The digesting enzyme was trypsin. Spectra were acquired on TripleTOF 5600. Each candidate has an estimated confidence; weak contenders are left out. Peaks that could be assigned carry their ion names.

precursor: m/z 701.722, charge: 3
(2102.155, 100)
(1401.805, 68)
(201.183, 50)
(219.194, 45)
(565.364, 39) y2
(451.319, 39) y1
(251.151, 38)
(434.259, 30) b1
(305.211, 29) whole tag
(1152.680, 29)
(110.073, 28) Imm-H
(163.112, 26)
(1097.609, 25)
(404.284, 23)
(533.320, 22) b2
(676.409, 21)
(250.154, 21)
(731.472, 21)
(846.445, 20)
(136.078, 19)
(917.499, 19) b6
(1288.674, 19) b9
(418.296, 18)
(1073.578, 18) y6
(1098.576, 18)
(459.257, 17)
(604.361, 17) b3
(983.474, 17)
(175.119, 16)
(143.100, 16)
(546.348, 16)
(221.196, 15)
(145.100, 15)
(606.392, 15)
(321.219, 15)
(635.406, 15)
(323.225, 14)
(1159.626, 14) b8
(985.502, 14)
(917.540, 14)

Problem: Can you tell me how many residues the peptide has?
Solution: The peptide is 13 residues long.

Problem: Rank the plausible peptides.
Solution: {"(+304.21)-EVAQNAIEEIHNK(+304.21)": "99%"}